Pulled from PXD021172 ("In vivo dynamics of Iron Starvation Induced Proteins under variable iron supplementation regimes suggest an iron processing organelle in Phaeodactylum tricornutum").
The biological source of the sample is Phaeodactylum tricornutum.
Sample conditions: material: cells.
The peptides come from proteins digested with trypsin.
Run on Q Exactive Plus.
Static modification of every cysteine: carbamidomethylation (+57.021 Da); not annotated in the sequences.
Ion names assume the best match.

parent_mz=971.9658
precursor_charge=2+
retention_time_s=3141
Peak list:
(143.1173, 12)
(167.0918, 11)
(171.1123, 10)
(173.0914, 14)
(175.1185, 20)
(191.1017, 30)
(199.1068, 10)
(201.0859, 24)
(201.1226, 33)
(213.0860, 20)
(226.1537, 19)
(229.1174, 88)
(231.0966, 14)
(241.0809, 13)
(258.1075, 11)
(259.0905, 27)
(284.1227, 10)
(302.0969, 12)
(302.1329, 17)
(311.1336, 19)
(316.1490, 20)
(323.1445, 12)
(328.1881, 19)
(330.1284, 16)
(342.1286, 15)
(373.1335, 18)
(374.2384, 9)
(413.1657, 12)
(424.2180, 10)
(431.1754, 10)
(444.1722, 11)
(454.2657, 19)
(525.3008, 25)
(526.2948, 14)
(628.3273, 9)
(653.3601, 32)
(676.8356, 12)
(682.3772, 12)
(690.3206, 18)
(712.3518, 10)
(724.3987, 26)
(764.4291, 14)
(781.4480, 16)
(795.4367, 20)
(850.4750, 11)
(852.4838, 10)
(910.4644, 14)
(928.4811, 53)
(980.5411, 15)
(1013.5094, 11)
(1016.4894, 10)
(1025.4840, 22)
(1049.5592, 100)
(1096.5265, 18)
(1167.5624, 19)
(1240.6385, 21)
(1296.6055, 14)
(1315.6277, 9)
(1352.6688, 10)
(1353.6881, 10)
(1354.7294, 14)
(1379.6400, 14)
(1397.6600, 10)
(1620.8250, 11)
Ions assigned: y2 = 191.1017 | b2 = 229.1174 | b3 = 328.1881 | b6 = 682.3772 | b7 = 781.4480 | b8 = 852.4838 | b9 = 980.5411 | b10++ = 526.2948 | b13 = 1352.6688 | b13++ = 676.8356 | b14++ = 712.3518 | y2-H2O = 173.0914 | y3-H2O = 302.1329 | y4-H2O = 431.1754 | b7-NH3 = 764.4291 | a2 = 201.1226 | int. AAD = 258.1075 | int. ADD = 302.0969 | int. AEE = 330.1284 | int. AADD = 373.1335 | int. EVPK = 454.2657 | int. PKEVA = 525.3008 | int. PKEVAQ = 653.3601
First choice: VEVPKEVAQAADDAAEETA
Certainty: confident
Formula: C81H131N21O34
Calculated monoisotopic mass: 1941.9167 Da
Precursor mass error: +0.2 ppm
Protein: Ammonium transporter (PTTT1_LOCUS10125, A0A8J9X082)